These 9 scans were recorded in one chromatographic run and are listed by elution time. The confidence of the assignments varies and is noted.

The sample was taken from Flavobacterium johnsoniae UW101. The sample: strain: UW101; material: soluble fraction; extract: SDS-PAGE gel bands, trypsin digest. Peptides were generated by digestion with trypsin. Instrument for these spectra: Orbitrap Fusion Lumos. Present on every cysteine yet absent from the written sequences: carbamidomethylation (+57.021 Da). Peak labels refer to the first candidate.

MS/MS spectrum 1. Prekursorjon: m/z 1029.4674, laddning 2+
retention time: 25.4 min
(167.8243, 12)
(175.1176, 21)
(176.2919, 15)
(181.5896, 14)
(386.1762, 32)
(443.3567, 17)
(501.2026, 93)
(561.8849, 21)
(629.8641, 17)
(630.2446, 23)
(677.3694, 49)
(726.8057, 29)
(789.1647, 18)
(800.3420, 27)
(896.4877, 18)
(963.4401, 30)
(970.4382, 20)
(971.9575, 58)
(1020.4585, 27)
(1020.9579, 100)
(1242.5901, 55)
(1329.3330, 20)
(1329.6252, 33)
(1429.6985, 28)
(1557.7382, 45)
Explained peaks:
  1020.9579 precursor-NH3++
  501.2026 b4
  971.9575 y16++
  1242.5901 y10
  677.3694 y6
  1557.7382 y13
  1329.6252 y11
  386.1762 b3
  963.4401 y16-NH3++
  726.8057 b12++
  800.3420 b13++
  1020.4585 precursor-H2O++
  630.2446 b5
  175.1176 y1
Rank 1: DRNDEVSPW(+15.99)HEAFVNAR (65%) or DRNDEVSPWH(+15.99)EAFVNAR (10%) or something else (25%)
Neutral mass: 2056.920 Da

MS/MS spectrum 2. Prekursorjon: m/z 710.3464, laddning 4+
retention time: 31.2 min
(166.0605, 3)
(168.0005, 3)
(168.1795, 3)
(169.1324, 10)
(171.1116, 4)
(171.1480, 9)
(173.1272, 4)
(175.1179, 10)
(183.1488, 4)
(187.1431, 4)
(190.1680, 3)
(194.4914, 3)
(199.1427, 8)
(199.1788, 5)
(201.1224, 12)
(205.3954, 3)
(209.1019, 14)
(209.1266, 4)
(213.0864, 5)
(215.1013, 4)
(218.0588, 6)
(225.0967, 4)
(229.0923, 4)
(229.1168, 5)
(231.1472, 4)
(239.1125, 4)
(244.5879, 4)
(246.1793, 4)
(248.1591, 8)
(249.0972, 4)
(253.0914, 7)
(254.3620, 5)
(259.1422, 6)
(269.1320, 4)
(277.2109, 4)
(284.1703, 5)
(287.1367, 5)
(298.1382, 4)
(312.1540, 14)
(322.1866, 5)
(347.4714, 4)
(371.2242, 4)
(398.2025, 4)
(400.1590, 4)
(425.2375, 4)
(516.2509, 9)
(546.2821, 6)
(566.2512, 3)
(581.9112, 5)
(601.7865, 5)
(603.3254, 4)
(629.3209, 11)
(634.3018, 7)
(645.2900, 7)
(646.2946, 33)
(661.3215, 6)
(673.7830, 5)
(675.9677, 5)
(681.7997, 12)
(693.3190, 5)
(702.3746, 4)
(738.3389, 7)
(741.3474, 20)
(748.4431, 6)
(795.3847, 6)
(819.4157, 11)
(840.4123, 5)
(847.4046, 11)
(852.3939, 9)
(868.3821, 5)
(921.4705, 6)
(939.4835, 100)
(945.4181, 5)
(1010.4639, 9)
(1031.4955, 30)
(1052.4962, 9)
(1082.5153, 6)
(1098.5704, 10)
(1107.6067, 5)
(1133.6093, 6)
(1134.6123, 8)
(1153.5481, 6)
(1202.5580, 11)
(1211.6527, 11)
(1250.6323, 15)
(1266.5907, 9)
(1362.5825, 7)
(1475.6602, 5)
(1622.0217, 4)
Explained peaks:
  939.4835 b9
  1031.4955 y9
  1250.6323 b12
  312.1540 y8+++
  681.7997 y12++
  819.4157 y7
  1202.5580 y11
  516.2509 y9++
  852.3939 y15++
  171.1480 a2
  199.1427 b2
  634.3018 y5
  738.3389 y13++
  1362.5825 y12
  921.4705 b9-H2O
  601.7865 y11++
  1475.6602 y13
  398.2025 internal-PN(+0.98)GK
  425.2375 internal-PVDI
Rank 1: VVIRPDSGDPVDIICGNPN(+0.98)GKTEQEK (85%) or something else (15%)
Formula: C119H196N34O44S; Error: -10.6 ppm; Intensity explained: 38%; Taxon: Flavobacterium johnsoniae; Neutral mass: 2837.356 Da; Residues whose order the peaks leave open: I3-D9, P10-V11, G16-N17, G20-K21, T22-K26

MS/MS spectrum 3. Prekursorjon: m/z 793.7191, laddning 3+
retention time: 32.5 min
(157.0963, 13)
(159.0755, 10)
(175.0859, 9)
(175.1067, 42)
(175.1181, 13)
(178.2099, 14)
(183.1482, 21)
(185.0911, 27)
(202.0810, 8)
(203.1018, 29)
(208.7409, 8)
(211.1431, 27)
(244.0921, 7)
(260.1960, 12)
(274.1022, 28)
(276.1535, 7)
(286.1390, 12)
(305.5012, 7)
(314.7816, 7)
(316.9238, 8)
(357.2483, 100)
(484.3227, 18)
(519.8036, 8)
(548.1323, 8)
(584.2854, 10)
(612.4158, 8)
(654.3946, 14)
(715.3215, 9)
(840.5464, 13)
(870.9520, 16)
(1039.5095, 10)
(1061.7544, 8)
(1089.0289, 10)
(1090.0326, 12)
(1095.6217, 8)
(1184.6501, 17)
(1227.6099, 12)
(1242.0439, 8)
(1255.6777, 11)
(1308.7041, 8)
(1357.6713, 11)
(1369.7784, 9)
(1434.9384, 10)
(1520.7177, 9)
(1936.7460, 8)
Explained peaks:
  357.2483 y3
  175.1067 a2
  203.1018 b2
  274.1022 internal-TGD
  185.0911 b2-H2O
  211.1431 internal-IP
  183.1482 internal-IP-CO
  1184.6501 y10
  870.9520 y15++
  286.1390 b3-H2O
  260.1960 y2
  1255.6777 y11
  1089.0289 y19++
  159.0755 internal-TG
  276.1535 a3
  244.0921 internal-QD
Rank 1: TTTGDYEQDLAGGNRQW(+15.99)IPLK (35%) or something else (65%)
Neutral mass: 2378.135 Da

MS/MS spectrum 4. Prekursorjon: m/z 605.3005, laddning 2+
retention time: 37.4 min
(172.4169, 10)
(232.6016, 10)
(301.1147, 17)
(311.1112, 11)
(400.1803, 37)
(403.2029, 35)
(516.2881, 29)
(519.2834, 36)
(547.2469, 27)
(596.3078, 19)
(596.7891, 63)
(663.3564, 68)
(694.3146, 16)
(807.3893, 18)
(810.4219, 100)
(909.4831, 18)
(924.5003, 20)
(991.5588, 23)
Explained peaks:
  810.4219 y6
  663.3564 y5
  596.7891 precursor-NH3++
  400.1803 b4
  519.2834 y8++
  403.2029 y3
  516.2881 y4
  547.2469 b5
  596.3078 precursor-H2O++
  909.4831 y7
  807.3893 b7
  301.1147 b3
  694.3146 b6
Rank 1: N(+0.98)GQVFFINNR (98%)
Formula: C54H80N16O16; Error: -6.1 ppm; Intensity explained: 87%; Taxon: Flavobacterium johnsoniae; Neutral mass: 1208.586 Da; Residues whose order the peaks leave open: N1-G2, N8-R10

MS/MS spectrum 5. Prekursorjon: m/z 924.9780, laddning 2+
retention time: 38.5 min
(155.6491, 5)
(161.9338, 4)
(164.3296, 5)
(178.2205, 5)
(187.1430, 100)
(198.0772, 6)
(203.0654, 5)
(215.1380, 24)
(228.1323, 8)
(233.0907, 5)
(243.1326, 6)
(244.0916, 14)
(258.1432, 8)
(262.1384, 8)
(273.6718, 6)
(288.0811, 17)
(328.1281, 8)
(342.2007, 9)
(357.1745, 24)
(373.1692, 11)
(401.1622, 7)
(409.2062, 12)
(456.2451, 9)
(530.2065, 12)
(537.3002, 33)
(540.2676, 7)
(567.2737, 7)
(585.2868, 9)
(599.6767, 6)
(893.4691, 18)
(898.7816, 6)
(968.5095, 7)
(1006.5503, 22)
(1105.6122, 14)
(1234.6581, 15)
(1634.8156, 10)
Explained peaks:
  187.1430 a2
  537.3002 y4
  357.1745 internal-INE
  215.1380 b2
  1006.5503 y8
  893.4691 y7
  288.0811 internal-GN(+0.98)D
  1234.6581 y10
  244.0916 internal-NE
  1105.6122 y9
  409.2062 y3
  1634.8156 y14
  456.2451 internal-EVIN
  342.2007 internal-IEV
  262.1384 y2
  228.1323 internal-IN
  401.1622 internal-LGN(+0.98)D
  243.1326 internal-IE
Rank 1: TLGN(+0.98)DIEVINEIKFDK (90%)
Formula: C82H133N19O29; Error: -5.5 ppm; Intensity explained: 74%; Taxon: Flavobacterium johnsoniae; Neutral mass: 1847.941 Da; Residues whose order the peaks leave open: T1-L2, G3-I6, N10-I12, D15-K16

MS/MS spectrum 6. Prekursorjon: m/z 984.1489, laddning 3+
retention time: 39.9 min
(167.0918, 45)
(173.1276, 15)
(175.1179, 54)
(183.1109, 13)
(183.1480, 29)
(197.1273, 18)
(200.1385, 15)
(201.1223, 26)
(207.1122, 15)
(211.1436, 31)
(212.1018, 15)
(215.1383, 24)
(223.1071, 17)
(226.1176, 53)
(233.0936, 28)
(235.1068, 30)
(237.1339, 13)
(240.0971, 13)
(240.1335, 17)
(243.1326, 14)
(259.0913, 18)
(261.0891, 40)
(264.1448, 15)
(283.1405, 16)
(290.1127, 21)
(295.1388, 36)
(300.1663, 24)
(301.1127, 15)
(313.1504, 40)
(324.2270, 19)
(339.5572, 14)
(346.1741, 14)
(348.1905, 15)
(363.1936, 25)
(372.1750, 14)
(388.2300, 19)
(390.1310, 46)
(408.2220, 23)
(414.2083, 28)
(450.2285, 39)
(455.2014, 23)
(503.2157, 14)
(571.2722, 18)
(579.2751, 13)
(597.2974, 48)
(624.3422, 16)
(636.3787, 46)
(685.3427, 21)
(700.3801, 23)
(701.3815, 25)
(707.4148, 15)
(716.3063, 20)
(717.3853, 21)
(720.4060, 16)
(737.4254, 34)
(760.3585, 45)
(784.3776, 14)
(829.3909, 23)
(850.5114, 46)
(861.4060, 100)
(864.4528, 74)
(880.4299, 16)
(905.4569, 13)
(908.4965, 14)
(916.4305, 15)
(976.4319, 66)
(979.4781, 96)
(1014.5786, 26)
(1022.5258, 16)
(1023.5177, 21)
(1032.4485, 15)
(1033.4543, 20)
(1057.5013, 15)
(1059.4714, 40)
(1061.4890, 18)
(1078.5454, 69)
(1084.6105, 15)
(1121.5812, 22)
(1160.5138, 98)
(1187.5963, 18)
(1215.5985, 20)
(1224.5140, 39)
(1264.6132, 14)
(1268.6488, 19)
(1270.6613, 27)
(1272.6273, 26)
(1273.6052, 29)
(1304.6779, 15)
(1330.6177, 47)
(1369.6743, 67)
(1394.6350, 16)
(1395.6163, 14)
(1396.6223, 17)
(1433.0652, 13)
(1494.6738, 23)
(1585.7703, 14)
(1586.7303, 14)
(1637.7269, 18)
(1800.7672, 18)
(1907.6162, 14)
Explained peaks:
  861.4060 y7
  1160.5138 y10-CH4SO
  976.4319 y8
  175.1179 y1
  597.2974 y5
  1330.6177 y12-CH4SO
  850.5114 b8
  760.3585 y6
  1059.4714 y9-CH4SO
  450.2285 y4
  1224.5140 y10
  737.4254 b7
  1273.6052 y11-CH4SO
  414.2083 b4
  363.1936 y3
  300.1663 b3
  324.2270 internal-PLL
  1637.7269 y15-CH4SO
  720.4060 b7-NH3
  283.1405 b3-NH3
  624.3422 b6
  348.1905 internal-LYA
  1084.6105 b10
  346.1741 y3-NH3
Rank 1: NGKNPLLLYAYGSYGITM(+15.99)DTYFSSTR with an M+2 precursor (90%)
Formula: C133H198N32O42S; Intensity explained: 33%; Taxon: Flavobacterium johnsoniae; Neutral mass: 2949.425 Da (M+2 peak); Residues whose order the peaks leave open: N1-K3, P5-L6, Y9-A10, Y11-I16, T17-M18, S24-T25

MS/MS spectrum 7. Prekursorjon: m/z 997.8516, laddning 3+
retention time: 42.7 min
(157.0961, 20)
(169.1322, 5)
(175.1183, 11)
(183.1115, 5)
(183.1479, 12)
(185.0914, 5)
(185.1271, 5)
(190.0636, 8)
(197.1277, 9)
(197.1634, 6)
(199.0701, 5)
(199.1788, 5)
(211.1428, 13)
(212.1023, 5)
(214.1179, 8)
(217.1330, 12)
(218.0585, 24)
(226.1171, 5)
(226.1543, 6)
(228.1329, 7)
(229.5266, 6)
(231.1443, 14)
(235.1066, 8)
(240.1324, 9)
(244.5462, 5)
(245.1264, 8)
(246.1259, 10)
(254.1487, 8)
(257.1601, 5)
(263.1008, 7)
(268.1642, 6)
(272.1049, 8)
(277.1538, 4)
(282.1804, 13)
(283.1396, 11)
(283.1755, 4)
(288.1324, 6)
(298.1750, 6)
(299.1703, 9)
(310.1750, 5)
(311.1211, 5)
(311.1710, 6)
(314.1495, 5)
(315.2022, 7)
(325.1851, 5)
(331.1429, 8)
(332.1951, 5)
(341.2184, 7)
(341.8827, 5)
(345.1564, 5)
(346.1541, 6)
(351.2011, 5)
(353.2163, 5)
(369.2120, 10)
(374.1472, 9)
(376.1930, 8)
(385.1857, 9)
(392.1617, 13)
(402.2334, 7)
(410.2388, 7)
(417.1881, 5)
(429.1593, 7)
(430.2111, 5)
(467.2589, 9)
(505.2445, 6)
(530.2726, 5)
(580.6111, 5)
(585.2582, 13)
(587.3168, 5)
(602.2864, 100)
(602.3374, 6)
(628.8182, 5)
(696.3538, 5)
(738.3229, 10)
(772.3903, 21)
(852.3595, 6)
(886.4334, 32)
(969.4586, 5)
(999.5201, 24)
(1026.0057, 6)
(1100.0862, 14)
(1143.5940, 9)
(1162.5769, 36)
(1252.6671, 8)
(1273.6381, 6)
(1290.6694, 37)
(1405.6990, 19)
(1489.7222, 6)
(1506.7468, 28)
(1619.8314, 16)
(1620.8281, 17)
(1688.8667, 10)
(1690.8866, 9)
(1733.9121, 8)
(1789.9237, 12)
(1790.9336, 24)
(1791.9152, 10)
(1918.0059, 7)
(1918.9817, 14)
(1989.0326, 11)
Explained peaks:
  602.2864 y5
  1290.6694 y11
  1162.5769 y10
  886.4334 y8
  1506.7468 y13
  218.0585 internal-GC
  1790.9336 y16 isotope
  999.5201 y9
  772.3903 y7
  157.0961 b2
  1405.6990 y12
  1620.8281 y14 isotope
  1619.8314 y14
  1100.0862 y20++
  211.1428 internal-PL
  585.2582 y5-NH3
  282.1804 internal-PLA
  183.1479 internal-PL-CO
  1789.9237 y16
  1989.0326 y18
  175.1183 y1
  369.2120 internal-SPLA
  1143.5940 y21++
  374.1472 b4
  467.2589 internal-PLAQG
  299.1703 internal-QGL
  235.1066 internal-FS
  1252.6671 y23++
  331.1429 internal-GCI
  245.1264 y2-NH3
  376.1930 y3
  190.0636 internal-GC-CO
  214.1179 b3
  410.2388 internal-PLAQ
  1918.0059 y17
  228.1329 internal-LN
  1489.7222 y13-NH3
  346.1541 a4
  1273.6381 y11-NH3
  268.1642 internal-GIP
  298.1750 internal-SPL
  185.1271 internal-IA
  430.2111 internal-VGCI
  185.0914 internal-SP
  345.1564 internal-CIA
  332.1951 internal-IAF
  277.1538 internal-YL
Rank 1: GVGCIAFSPLAQGLLTDKYLNGIPENSR with an M+1 precursor (90%)
Formula: C132H212N36O41S; Intensity explained: 65%; Taxon: Flavobacterium johnsoniae; Neutral mass: 2990.533 Da (M+1 peak); Residues whose order the peaks leave open: G1-V2, A6-F7, P9-L10, G13-L14, G22-I23, P24-E25, N26-S27

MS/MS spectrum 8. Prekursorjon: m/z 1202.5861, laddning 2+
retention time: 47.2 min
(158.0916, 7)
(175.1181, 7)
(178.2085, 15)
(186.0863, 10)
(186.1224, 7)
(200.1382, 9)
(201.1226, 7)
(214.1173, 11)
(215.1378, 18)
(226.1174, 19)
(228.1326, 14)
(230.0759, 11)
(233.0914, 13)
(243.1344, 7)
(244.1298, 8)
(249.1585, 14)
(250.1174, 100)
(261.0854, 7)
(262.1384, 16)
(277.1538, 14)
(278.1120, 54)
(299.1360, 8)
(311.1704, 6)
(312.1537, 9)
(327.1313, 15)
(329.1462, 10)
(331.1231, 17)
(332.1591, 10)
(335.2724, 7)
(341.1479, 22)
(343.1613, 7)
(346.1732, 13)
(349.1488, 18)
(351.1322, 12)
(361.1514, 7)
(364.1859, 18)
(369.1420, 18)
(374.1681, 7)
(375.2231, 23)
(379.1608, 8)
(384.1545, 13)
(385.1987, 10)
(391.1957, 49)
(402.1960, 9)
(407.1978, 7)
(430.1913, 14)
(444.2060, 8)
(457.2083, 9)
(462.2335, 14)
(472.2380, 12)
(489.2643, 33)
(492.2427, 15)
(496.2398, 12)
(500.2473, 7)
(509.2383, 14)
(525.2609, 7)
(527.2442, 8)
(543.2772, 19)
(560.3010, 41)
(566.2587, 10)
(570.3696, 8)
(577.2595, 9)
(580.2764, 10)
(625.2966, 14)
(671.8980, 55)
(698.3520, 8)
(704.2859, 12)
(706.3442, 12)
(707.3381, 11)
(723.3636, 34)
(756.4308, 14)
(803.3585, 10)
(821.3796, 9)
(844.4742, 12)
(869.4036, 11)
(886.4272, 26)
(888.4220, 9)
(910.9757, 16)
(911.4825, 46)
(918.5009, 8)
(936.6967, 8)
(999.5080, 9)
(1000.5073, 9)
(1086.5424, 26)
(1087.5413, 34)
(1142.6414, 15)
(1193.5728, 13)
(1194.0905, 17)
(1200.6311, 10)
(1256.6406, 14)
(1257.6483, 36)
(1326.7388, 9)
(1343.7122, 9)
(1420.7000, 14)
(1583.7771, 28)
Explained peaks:
  250.1174 a2
  278.1120 b2
  391.1957 b3
  560.3010 y5
  1257.6483 y11 isotope
  723.3636 y6
  1087.5413 y9 isotope
  489.2643 y4
  886.4272 y7
  1086.5424 y9
  375.2231 y3
  543.2772 y5-NH3
  364.1859 internal-SLY
  349.1488 internal-YAN
  331.1231 internal-TDN
  262.1384 y2
  492.2427 b4
  1256.6406 y11
  430.1913 internal-TDNV
  462.2335 internal-YANL
  346.1732 internal-SLY-H2O
  384.1545 internal-YYG
  472.2380 y4-NH3
  704.2859 b6-NH3
  706.3442 y6-NH3
  869.4036 y7-NH3
  803.3585 b7-NH3
  329.1462 internal-DNV
  1000.5073 y8 isotope
  999.5080 y8
  244.1298 y2-H2O
  527.2442 internal-SLYY
  444.2060 internal-LTDN
  374.1681 b3-NH3
  343.1613 internal-NLD
  261.0854 b2-NH3
Rank 1: NYLTDNVYYGISLYYANLDK with an M+2 precursor (90%)
Formula: C112H160N24O35; Intensity explained: 51%; Taxon: Flavobacterium johnsoniae; Neutral mass: 2403.158 Da (M+2 peak); Residues whose order the peaks leave open: N1-Y2, D5-Y9, G10-I11, D19-K20

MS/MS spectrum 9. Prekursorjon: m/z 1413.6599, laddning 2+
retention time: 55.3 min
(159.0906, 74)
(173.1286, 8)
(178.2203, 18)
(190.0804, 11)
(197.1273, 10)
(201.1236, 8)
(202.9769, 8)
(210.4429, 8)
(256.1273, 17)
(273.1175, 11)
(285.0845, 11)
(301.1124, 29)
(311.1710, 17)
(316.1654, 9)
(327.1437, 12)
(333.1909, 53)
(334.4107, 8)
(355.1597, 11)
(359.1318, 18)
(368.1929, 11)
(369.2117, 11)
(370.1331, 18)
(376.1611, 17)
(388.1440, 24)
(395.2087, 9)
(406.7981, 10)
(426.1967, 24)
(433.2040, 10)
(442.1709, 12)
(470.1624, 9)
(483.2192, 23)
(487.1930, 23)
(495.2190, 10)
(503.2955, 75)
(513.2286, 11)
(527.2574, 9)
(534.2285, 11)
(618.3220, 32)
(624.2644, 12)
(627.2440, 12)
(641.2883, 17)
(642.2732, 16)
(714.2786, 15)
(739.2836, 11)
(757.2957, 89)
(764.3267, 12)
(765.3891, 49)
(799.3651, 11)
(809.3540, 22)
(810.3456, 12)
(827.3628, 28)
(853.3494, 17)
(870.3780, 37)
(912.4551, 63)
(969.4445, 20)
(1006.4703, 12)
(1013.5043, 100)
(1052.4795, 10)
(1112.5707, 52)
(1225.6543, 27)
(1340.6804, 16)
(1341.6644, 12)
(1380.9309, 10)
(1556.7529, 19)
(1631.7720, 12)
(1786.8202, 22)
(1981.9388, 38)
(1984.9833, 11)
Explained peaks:
  1013.5043 y8
  503.2955 y4
  159.0906 Imm-W
  912.4551 y7
  333.1909 y2
  1112.5707 y9
  765.3891 y6
  1981.9388 y17
  618.3220 y5
  301.1124 internal-N(+0.98)GQ
  827.3628 b8-H2O
  1225.6543 y10
  388.1440 internal-N(+0.98)GQS
  426.1967 internal-PVND
  487.1930 internal-WN(+0.98)GQ
  1556.7529 y13
  359.1318 internal-WN(+0.98)G
  311.1710 internal-PVN
  642.2732 internal-PVNDSE
  1340.6804 y11
  714.2786 b7-H2O
  442.1709 b4-H2O
  327.1437 b3-H2O
  627.2440 b6-H2O
  273.1175 internal-GQS
  513.2286 internal-PVNDS
  197.1273 internal-PV
  433.2040 internal-FDGL
  316.1654 y2-NH3
  173.1286 internal-SL-CO
  201.1236 internal-SL
Rank 1: GTWN(+0.98)GQSLPVNDSEDIVTFFDGLWK (70%) or GTWNGQ(+0.98)SLPVNDSEDIVTFFDGLWK (15%)
Taxon: Flavobacterium johnsoniae; Neutral mass: 2825.305 Da